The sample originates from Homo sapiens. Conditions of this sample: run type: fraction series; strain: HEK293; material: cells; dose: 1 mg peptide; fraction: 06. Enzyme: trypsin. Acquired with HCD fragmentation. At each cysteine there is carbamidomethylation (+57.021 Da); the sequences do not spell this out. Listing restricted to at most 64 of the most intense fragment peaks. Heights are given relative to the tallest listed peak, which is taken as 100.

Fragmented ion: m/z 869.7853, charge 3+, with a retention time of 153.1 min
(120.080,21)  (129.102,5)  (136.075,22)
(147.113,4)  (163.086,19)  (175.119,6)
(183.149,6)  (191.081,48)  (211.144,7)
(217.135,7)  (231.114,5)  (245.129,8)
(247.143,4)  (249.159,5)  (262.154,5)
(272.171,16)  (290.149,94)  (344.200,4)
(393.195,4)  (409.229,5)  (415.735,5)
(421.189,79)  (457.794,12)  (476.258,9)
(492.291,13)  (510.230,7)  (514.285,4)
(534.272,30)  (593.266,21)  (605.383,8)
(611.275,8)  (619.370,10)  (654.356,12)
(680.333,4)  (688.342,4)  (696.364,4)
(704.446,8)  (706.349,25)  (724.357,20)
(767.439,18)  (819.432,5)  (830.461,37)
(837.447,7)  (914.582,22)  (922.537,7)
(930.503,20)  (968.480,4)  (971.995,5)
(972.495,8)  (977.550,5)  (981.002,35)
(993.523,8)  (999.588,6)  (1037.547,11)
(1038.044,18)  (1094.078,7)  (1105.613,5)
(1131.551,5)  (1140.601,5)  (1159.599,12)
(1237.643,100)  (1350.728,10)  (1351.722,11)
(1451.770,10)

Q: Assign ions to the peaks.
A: {"Imm-F": 120.080, "Imm-Y": 136.075, "a1": 163.086, "y1": 175.119, "internal LP-CO": 183.149, "b1": 191.081, "internal LP": 211.144, "internal ML-CO": 217.135, "internal VM": 231.114, "internal ML": 245.129, "a2": 262.154, "y2": 272.171, "b2": 290.149, "internal VML": 344.200, "a3": 393.195, "y3": 409.229, "y7++": 415.735, "b3": 421.189, "internal PSSTH": 510.230, "b4": 534.272, "internal PSSTHT": 611.275, "y5": 619.370, "y7": 830.461, "y17-H2O++": 971.995, "y17-NH3++": 972.495, "y17++": 981.002, "y8": 993.523, "y18++": 1037.547, "y18++ M+1": 1038.044, "y19++": 1094.078, "y9": 1140.601, "y20++": 1159.599, "y10": 1237.643, "y11": 1350.728, "y11 M+1": 1351.722, "y12": 1451.770}

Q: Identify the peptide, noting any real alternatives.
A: [+43.0058]-FVMLLPSSTHTIPFYPNPLHPR (secure, 99%)

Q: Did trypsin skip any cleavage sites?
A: Missed sites: 0.

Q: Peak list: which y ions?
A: y1, y2, y3, y5, y7, y8, y9, y10, y11, y12, y17, y18, y19 and y20.